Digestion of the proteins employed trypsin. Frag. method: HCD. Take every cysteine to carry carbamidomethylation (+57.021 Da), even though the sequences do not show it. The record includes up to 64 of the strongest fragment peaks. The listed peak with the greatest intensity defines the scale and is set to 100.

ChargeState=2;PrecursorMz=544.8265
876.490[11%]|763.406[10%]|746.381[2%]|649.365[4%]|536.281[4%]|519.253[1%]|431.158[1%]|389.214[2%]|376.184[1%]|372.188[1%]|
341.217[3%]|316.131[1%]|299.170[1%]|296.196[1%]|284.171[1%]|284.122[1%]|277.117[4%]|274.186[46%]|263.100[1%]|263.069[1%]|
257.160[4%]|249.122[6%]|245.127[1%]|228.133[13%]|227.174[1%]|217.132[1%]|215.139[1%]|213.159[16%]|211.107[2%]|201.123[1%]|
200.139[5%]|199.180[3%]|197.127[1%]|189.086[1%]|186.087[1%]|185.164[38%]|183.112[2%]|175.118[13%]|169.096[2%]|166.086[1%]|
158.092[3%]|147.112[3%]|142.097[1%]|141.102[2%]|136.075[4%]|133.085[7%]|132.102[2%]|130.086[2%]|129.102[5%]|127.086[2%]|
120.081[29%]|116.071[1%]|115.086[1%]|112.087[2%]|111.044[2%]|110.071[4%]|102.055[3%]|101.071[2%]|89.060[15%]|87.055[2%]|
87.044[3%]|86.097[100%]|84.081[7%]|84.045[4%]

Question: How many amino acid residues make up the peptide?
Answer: 9 residues long.

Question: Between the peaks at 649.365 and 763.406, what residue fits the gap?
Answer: Difference 114.041, in line with asparagine (N) (residue mass 114.043).

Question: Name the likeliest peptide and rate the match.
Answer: {"VIINIFDVR": "99%"}

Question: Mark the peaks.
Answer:
ion	m/z
y1+	175.118
y2+	274.186
y3+	389.214
y4+	536.281
y5+	649.365
y6+	763.406
y7+	876.490
b2+	213.159
y1-NH3+	158.092
y2-NH3+	257.160
y3-NH3+	372.188
y4-NH3+	519.253
y6-NH3+	746.381
a2+	185.164
internal II-CO	199.180
internal IN-CO	200.139
internal II	227.174
internal IN	228.133
internal FD	263.100
internal IIN	341.217
internal IFD	376.184
L/I immonium	86.097
N immonium	87.055
R-NH3 immonium	112.087
F immonium	120.081

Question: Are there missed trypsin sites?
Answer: No missed cleavages.